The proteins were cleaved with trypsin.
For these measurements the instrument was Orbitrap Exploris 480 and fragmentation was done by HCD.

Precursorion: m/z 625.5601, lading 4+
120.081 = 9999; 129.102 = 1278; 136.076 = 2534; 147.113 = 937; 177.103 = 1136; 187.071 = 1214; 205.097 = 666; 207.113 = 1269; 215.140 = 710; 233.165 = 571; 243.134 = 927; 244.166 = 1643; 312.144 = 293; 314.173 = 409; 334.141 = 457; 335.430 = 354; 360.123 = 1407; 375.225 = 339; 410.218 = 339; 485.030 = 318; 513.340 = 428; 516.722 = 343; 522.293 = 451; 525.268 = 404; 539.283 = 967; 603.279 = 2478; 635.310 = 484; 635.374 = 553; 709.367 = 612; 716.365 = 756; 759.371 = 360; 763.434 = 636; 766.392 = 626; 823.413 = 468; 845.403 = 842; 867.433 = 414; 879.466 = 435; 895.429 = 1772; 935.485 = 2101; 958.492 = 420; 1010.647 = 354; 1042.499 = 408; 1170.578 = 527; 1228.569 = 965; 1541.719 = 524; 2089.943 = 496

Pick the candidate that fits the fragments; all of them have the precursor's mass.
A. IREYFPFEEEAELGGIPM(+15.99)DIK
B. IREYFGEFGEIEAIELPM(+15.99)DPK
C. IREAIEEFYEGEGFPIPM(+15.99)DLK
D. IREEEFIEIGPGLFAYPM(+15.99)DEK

Selected: B, IREYFGEFGEIEAIELPM(+15.99)DPK. Matching b and y ions: 3 for A, 13 for B, 2 for C and 1 for D.

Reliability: 99%
Interpreted peaks: 147.11 = y(1); 244.17 = y(2); 603.28 = y(5); 716.37 = y(6); 845.40 = y(7); 958.49 = y(8); 867.43 = y(15) 2+; 709.37 = b(5); 766.39 = b(6); 895.43 = b(7); 1042.50 = b(8); 1228.57 = b(10); 1541.72 = b(13); 129.10 = y(1)-H2O; 539.28 = y(5)-CH4SO; 177.10 = FG-CO internal; 187.07 = GE internal; 205.10 = FG internal; 215.14 = EI-CO internal; 243.13 = EI internal; 314.17 = IEA internal; 334.14 = FGE internal; 360.12 = PM(+15.99)D internal; 120.08 = imm(F); 136.08 = imm(Y)